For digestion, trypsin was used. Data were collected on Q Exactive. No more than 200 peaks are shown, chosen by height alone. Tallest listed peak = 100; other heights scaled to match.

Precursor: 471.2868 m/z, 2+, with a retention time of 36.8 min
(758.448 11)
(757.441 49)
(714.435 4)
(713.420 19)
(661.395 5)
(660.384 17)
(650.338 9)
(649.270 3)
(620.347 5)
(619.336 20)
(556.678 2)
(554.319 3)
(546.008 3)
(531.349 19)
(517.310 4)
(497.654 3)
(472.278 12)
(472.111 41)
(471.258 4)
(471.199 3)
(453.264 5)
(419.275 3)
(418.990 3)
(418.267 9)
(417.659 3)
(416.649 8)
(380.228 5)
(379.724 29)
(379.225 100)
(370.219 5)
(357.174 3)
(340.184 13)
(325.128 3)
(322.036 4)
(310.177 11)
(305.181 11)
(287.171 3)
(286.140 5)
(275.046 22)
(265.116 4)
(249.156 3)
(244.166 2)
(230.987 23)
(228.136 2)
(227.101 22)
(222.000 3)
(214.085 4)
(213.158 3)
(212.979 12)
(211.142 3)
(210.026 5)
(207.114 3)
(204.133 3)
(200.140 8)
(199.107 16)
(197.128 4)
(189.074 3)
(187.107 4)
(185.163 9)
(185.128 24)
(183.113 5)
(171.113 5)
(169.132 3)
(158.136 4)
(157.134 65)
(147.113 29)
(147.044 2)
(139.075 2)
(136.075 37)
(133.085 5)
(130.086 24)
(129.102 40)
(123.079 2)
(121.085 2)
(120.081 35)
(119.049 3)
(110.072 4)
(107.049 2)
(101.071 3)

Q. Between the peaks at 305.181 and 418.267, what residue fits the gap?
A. Taking the difference yields 113.086, in agreement with leucine or isoleucine (L/I), residue mass 113.084.

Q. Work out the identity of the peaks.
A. 147.113 y1 +K, 204.133 y2 +G, 305.181 y3 +T, 418.267 y4 +L, 531.349 y5 +I, 660.384 y6 +E, 757.441 y7 +P, 379.225 y7(2+), 185.128 b2 +AL, 129.102 y1-18, 130.086 y1-17, 187.107 y2-17, 287.171 y3-18, 370.219 y7-18(2+), 157.134 a2, 199.107 int(PE-28), 211.142 int(LP), 227.101 int(PE), 340.184 int(LPE), 554.319 int(PEILT), 158.136 a2+i, 379.724 y7(2+)+i, 380.228 y7(2+)+2i, 758.448 y7+i

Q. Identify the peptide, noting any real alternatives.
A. ALPEILTGK (confidence 0.99)

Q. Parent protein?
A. Polyketide synthase PksR (pksR, O31784), residues 101 to 109.

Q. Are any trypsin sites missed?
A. Missed cleavages: none.

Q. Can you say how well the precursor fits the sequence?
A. Theoretical m/z 471.2869; mass error -0.3 ppm.

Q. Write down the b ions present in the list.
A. b2.